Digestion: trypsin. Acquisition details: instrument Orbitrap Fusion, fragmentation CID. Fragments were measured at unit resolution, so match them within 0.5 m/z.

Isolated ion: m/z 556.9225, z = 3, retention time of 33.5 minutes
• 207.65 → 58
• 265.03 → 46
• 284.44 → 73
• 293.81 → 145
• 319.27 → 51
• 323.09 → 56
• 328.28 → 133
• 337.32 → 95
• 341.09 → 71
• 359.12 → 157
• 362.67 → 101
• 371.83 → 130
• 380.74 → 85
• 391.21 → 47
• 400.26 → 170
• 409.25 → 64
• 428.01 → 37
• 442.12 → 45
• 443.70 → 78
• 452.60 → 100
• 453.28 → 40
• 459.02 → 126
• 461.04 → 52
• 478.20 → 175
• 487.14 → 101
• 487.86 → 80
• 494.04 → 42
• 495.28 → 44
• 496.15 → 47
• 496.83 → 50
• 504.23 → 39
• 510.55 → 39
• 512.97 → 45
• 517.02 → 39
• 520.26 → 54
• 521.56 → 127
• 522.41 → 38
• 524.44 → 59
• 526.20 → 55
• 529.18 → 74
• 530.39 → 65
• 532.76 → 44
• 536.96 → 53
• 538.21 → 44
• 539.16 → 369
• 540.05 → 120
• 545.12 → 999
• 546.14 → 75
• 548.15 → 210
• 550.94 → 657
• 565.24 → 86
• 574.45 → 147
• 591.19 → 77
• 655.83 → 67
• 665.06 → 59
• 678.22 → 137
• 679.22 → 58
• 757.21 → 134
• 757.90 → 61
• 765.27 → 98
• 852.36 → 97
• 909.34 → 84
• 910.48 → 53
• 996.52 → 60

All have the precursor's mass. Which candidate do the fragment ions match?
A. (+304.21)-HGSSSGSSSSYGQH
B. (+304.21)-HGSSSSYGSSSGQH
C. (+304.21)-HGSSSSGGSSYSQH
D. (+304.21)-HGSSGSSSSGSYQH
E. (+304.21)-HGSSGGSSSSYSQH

Select A ((+304.21)-HGSSSGSSSSYGQH).

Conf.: very strong
Fragment annotation: 293.81 is b3++; 323.09 is y3-H2O; 337.32 is b4++; 341.09 is y3; 380.74 is b5++; 442.12 is b1; 452.60 is b7++; 487.14 is y4-NH3 or b8-H2O++; 504.23 is y4; 550.94 is parent-H2O+++; 574.45 is b10-H2O++; 591.19 is y5; 678.22 is y6; 679.22 is y6 M+1; 757.21 is b13++; 765.27 is y7; 852.36 is y8; 909.34 is y9; 910.48 is y9 M+1; 996.52 is y10